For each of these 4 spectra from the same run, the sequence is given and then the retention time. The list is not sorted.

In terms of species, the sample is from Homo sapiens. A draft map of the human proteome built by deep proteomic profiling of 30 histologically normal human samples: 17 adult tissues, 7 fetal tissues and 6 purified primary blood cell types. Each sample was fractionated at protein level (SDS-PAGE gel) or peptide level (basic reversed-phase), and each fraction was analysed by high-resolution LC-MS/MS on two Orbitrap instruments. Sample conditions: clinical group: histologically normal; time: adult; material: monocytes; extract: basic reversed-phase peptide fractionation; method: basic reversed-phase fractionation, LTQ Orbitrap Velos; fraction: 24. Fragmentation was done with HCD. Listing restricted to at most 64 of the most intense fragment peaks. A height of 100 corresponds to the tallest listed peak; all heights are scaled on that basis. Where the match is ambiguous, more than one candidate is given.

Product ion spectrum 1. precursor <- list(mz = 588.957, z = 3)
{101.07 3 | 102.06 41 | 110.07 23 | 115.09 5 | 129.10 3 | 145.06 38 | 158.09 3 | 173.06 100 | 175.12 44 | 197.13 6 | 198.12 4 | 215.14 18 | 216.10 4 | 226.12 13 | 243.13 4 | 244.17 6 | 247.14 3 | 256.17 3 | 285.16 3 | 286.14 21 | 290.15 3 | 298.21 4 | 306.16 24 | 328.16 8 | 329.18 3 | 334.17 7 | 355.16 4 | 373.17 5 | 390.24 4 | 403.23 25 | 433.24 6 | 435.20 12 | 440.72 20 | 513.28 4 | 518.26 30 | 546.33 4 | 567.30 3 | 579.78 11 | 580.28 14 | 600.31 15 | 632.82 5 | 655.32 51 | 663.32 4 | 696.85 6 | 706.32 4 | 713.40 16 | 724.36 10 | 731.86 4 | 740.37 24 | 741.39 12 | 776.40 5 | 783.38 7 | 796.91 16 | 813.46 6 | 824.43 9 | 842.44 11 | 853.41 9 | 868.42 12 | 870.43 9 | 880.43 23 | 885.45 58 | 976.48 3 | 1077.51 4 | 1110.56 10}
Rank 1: [Carbamyl]-ELSQLRDPQHDLDR [0.99]
Annotation: 175.12 y1 | 290.15 y2 | 403.23 y3 | 518.26 y4 | 655.32 y5 | 328.16 y5++ | 783.38 y6 | 880.43 y7 | 440.72 y7++ | 632.82 y10++ | 696.85 y11++ | 740.37 y12++ | 796.91 y13++ | 173.06 b1 | 286.14 b2 | 373.17 b3 | 885.45 b7 | 1110.56 b9 | 158.09 y1-NH3 | 731.86 y12-NH3++ | 355.16 b3-H2O | 868.42 b7-NH3 | 145.06 a1 | 198.12 int(PQ-CO) | 216.10 int(SQ) | 226.12 int(PQ) | 329.18 int(LSQ) | 513.28 int(QLRD) | 706.32 int(PQHDLD) | 101.07 imm Q | 102.06 imm E | 110.07 imm H
RT: 31.4 min

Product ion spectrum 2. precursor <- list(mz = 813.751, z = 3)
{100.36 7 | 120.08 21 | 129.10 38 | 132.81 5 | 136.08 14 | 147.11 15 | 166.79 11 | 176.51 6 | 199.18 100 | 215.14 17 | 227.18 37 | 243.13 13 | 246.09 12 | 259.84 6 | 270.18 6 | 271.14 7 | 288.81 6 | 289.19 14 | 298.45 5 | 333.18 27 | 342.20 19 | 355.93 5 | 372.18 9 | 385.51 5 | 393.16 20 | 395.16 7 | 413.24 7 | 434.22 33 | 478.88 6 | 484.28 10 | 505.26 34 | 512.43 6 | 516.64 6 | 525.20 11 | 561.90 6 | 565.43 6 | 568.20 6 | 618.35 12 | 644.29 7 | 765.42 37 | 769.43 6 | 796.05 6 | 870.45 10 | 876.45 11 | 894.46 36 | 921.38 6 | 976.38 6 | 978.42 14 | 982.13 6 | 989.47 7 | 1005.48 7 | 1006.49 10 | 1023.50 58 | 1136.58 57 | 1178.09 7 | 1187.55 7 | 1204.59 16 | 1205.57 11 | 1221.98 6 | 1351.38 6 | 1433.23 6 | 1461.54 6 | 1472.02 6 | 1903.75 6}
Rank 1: LIDAAKEEYNGVIEEFLATGEK [0.99]
Annotation: 147.11 y1 | 333.18 y3 | 434.22 y4 | 505.26 y5 | 618.35 y6 | 765.42 y7 | 894.46 y8 | 1023.50 y9 | 1136.58 y10 | 227.18 b2 | 342.20 b3 | 413.24 b4 | 484.28 b5 | 870.45 b8 | 1204.59 b11 | 129.10 y1-H2O | 876.45 y8-H2O | 1005.48 y9-H2O | 1187.55 b11-NH3 | 199.18 a2 | 215.14 int(IE-CO) | 243.13 int(IE) | 270.18 int(GVI) | 271.14 int(NGV) | 372.18 int(IEE) | 120.08 imm F | 136.08 imm Y
RT: 65.0 min

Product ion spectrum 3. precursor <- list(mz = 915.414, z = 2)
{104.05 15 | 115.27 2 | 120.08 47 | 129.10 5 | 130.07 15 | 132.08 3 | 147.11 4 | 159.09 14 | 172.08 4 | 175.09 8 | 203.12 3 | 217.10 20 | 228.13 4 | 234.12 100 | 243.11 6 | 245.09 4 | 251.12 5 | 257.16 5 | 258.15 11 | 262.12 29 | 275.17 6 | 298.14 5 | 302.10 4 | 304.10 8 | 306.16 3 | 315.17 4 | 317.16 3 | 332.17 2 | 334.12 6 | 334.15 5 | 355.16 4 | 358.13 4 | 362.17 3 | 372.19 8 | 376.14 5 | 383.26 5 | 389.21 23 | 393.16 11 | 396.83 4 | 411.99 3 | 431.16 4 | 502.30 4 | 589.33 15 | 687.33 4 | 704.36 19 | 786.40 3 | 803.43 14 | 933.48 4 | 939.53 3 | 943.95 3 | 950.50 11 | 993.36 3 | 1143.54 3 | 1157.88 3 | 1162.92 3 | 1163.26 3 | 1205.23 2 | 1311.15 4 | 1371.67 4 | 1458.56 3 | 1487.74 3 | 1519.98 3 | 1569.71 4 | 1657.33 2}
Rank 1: NFMGDEWFVDSLNQK [0.99]
Annotation: 147.11 y1 | 275.17 y2 | 389.21 y3 | 502.30 y4 | 589.33 y5 | 704.36 y6 | 803.43 y7 | 950.50 y8 | 262.12 b2 | 393.16 b3 | 129.10 y1-H2O | 257.16 y2-H2O | 258.15 y2-NH3 | 372.19 y3-NH3 | 687.33 y6-NH3 | 786.40 y7-NH3 | 245.09 b2-NH3 | 376.14 b3-NH3 | 234.12 a2 | 228.13 int(LN) | 243.11 int(NQ) | 302.10 int(GDE) | 304.10 int(MGD) | 306.16 int(WF-CO) | 315.17 int(SLN) | 334.15 int(WF) | 362.17 int(FVD) | 431.16 int(DEW) | 104.05 imm M | 120.08 imm F | 159.09 imm W
RT: 63.0 min

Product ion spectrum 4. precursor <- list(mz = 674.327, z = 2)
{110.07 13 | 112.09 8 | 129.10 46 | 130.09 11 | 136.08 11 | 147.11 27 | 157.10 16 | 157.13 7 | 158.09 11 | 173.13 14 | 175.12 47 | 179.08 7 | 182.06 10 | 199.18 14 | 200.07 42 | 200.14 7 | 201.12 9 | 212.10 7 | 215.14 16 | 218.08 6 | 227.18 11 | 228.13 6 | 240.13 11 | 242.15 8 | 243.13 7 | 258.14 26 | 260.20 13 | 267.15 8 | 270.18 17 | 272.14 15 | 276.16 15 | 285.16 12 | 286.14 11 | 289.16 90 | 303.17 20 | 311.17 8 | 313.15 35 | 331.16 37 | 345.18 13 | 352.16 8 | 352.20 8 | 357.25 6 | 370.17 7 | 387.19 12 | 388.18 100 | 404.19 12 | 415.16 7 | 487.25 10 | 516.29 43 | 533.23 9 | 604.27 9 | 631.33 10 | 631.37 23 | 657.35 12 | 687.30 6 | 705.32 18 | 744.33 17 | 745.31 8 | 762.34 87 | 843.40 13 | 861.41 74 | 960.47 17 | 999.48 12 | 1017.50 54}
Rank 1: [Carbamyl]-SSIGVVGTAEDNR [0.99]
Annotation: 175.12 y1 | 289.16 y2 | 404.19 y3 | 533.23 y4 | 604.27 y5 | 705.32 y6 | 762.34 y7 | 861.41 y8 | 960.47 y9 | 1017.50 y10 | 218.08 b2 | 331.16 b3 | 388.18 b4 | 487.25 b5 | 158.09 y1-NH3 | 272.14 y2-NH3 | 687.30 y6-H2O | 744.33 y7-H2O | 745.31 y7-NH3 | 843.40 y8-H2O | 999.48 y10-H2O | 200.07 b2-H2O | 313.15 b3-H2O | 370.17 b4-H2O | 303.17 a3 | 129.10 int(GV-CO) | 157.10 int(GV) | 173.13 int(SI-CO) | 201.12 int(SI) | 240.13 int(SIG-H2O) | 258.14 int(SIG) | 270.18 int(IGV) | 112.09 imm R-NH3
RT: 27.1 min